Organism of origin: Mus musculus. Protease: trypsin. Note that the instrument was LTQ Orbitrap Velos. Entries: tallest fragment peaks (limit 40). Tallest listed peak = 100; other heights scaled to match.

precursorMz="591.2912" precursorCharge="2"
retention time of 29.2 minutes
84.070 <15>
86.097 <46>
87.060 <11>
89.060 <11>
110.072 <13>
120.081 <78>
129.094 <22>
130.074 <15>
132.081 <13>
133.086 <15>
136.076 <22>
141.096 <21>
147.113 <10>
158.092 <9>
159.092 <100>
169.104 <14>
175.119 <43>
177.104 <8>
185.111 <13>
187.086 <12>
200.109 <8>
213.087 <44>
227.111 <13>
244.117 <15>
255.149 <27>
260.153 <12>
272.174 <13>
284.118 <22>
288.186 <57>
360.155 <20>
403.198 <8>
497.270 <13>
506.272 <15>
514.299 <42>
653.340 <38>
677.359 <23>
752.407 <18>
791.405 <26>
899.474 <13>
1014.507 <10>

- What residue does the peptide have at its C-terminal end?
  R, that is, arginine.

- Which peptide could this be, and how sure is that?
  FGWNYPEIR, 0.99

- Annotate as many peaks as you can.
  {"175.119": "y1", "514.299": "y4", "677.359": "y5", "791.405": "y6", "158.092": "y1-NH3", "497.270": "y4-NH3", "187.086": "b2-H2O", "177.104": "a2", "86.097": "imm L/I", "120.081": "imm F", "136.076": "imm Y", "159.092": "imm W"}
Probable second peptide in the scan: APDFVFYAPR/2 at m/z 591.80, with y2 272.174, y4 506.272, y5 653.340, y6 752.407, y7 899.474, y8 1014.507